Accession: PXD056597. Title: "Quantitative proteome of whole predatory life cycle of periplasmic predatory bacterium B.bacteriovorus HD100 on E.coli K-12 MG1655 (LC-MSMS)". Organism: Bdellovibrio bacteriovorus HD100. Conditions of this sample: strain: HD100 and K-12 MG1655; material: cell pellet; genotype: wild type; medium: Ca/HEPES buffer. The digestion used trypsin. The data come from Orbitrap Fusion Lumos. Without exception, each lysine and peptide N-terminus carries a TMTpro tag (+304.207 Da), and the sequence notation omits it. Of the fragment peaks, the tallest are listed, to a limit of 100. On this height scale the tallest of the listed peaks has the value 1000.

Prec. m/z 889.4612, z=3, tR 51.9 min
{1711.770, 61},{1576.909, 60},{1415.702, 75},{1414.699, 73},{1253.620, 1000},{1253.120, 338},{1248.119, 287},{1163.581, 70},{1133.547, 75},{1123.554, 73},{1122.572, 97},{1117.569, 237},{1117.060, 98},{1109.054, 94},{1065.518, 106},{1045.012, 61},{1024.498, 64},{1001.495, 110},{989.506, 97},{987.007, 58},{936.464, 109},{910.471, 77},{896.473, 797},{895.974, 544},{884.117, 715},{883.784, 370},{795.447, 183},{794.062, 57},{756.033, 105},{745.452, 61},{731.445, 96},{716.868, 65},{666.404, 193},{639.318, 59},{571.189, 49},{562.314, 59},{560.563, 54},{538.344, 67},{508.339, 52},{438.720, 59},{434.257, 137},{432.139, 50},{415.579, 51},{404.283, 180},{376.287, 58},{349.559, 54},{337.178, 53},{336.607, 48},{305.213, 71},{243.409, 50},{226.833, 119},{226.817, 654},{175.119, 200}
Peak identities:
m/z 175.119: y(1)
m/z 538.344: y(4)
m/z 666.404: y(5)
m/z 795.447: y(6)
m/z 910.471: y(7)
m/z 895.974: y(14)^2
m/z 1117.060: y(18)^2
m/z 434.257: b(1)
m/z 562.314: b(2)
m/z 1122.572: b(7)
m/z 936.464: b(13)^2
m/z 1133.547: b(16)^2
m/z 1163.581: y(9)-NH3
m/z 639.318: y(10)-NH3^2
m/z 1414.699: y(11)-NH3
m/z 883.784: p-NH3^3
m/z 305.213: cleaved tag
m/z 884.117: p-NH3^3 M+1
m/z 896.473: y(14)^2 M+1
m/z 1117.569: y(18)^2 M+1
m/z 1415.702: y(11)-NH3 M+1
Best hit: EQQADFVLHNNRDEQHLLR
P(correct): 99%
Alternatives: none close
Calculated monoisotopic mass: 2665.3645 Da; Precursor error: -1.0 ppm; Bonds covered: 10 of 18; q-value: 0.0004; Source protein: Dephospho-CoA kinase (coaE, Q6MIK8); Residues: 167-185; Species: Bdellovibrio bacteriovorus; Stretches of unproven order: Q3-D5, F6-V7, L8-R12